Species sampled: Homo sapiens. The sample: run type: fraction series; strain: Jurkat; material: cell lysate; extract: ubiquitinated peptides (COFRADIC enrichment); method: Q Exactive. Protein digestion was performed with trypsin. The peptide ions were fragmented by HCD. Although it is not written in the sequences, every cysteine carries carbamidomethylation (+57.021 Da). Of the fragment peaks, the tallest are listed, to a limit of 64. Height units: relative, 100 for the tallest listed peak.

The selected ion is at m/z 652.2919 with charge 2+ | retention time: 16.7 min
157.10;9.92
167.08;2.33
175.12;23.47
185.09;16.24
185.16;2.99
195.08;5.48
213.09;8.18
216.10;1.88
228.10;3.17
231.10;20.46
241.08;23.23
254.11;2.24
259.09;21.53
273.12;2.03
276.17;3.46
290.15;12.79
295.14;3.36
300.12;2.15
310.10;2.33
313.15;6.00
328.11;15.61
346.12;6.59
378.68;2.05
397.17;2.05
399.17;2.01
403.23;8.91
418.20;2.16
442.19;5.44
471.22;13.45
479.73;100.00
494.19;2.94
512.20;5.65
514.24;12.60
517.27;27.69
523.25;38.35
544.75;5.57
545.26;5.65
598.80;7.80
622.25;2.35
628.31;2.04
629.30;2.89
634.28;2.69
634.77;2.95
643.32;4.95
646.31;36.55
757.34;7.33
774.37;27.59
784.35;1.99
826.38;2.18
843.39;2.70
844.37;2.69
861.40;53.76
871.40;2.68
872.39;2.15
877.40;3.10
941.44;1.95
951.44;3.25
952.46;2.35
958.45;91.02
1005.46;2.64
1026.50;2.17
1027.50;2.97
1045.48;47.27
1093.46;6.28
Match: Q(+0.98)ESPSQENIDR (very strong)
Mods: deamidation on Q1 | Elemental formula: C51H82N16O24 | Calculated mass: 1302.5688 Da | Intensity explained: 86% | Organism: Homo sapiens | Measured neutral mass: 1302.569 Da
Explained peaks: y8++ (479.73), y8 (958.45), y7 (861.40), y9 (1045.48), y9++ (523.25), y5 (646.31), y4 (517.27), y6 (774.37), y1 (175.12), b2-H2O (241.08), b2 (259.09), a2 (231.10), SP internal (185.09), b3-H2O (328.11), y8-NH3++ (471.22), y2 (290.15), y9-H2O++ (514.24), SP-CO internal (157.10), y3 (403.23), y6-NH3 (757.34), b3 (346.12), PSQ internal (313.15), b5-H2O (512.20), PSQE internal (442.19), PSQ-H2O internal (295.14), y7-H2O (843.39), y7-NH3 (844.37), SP-H2O internal (167.08), y6-H2O++ (378.68), y5-H2O (628.31), y2-NH3 (273.12), SQ internal (216.10)